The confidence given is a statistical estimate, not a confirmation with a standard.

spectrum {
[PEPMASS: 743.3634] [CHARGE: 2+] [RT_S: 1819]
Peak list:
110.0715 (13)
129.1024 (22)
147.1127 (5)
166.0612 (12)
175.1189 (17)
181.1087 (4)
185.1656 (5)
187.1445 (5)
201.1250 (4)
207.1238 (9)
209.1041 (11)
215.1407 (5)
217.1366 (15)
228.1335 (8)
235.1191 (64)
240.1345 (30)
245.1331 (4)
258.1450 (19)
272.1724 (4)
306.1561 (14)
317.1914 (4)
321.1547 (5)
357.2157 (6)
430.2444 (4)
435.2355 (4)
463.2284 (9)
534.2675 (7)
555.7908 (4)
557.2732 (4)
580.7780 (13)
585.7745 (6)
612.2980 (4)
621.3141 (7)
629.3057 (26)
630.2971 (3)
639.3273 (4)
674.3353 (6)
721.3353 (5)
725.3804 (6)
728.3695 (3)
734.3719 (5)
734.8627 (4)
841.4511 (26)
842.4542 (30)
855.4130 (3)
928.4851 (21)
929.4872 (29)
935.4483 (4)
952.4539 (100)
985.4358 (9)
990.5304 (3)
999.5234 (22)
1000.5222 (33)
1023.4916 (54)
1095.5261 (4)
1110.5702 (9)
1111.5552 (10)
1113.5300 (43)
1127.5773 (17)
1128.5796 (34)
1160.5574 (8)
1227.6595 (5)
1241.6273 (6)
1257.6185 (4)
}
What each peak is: 175.1189 y1 +R, 639.3273 y5, 952.4539 y8 +PSE, 1023.4916 y9 +A, 1160.5574 y10 +H, 580.7780 y10 2+, 629.3057 y11 2+ +P, 463.2284 b4, 534.2675 b5 +A, 201.1250 a2, 435.2355 a4, 306.1561 internal-PHA, 110.0715 immonium H
Call: IDPHAPSEMLYGR - 0.99
Molecular formula: C65H100N18O20S; Mass error: +2.7 ppm; Bonds covered: 6 of 12; Taxon: Bos taurus; Measured neutral mass: 1484.712 Da
Likely co-fragmented peptide: GSLVQASPANLEAAR (2+, m/z 742.40): 258.1450 b3, 317.1914 y3, 357.2157 b4, 841.4511 y8, 928.4851 y9, 999.5234 y10, 1127.5773 y11

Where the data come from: Organism: Bos taurus. The study follows how the rumen epithelium of dairy calves changes in protein make-up from birth to after weaning. Male Holstein calves were sampled at day 0, 30, 60 and 90 of age, five per age. Their rumen epithelium was profiled by label-free shotgun proteomics. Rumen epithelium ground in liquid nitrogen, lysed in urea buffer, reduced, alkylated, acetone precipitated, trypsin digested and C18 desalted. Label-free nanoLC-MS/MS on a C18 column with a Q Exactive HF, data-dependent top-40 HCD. Experimental condition: strain: Holstein; material: rumen epithelium. Protein cleavage by trypsin. Recorded with HCD fragmentation (instrument: Q Exactive HF).